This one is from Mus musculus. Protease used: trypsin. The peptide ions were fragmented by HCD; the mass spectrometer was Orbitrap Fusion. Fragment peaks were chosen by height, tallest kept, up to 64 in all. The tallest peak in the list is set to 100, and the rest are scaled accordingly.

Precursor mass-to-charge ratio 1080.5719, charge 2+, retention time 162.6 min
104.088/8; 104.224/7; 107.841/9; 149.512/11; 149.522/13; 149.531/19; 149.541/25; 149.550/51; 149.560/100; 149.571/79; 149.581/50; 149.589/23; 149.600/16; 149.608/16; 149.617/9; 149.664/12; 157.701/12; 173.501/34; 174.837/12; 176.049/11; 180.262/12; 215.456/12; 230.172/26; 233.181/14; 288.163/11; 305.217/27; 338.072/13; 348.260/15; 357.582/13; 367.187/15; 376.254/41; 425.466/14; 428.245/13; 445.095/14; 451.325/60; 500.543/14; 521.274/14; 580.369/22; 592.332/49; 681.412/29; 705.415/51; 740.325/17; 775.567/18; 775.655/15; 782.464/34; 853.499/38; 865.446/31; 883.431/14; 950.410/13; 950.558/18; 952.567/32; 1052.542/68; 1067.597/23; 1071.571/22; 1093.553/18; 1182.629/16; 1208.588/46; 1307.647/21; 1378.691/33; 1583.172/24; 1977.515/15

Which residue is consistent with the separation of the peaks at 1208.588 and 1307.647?
The gap is 99.059, which matches valine (V), residue mass 99.068.

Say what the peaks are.
- y1 +K[TMTpro], 451.325
- y2 +E, 580.369
- y3 +T, 681.412
- y4 +T, 782.464
- y5 +A, 853.499
- y6 +V, 952.567
- y7 +D, 1067.597
- y8 +D, 1182.629
- b1 +[TMTpro]-A, 376.254
- b3 +SE, 592.332
- b4 +I, 705.415
- b5 +C[Carbamidomethyl], 865.446
- b7 +LD, 1093.553
- b8 +D, 1208.588
- b9 +V, 1307.647
- b10 +A, 1378.691
- a1, 348.260
- prec-H2O(2+), 1071.571
- whole tag, 305.217

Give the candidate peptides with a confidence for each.
[TMTpro]-ASEIC[Carbamidomethyl]LDDVATTEK[TMTpro] 0.99

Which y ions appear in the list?
y1, y2, y3, y4, y5, y6, y7 and y8.

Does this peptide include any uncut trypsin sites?
None.

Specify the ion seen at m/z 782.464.
m/z 782.464 is labelled y4, which refers to the last 4 residues (TTEK), charge 1+.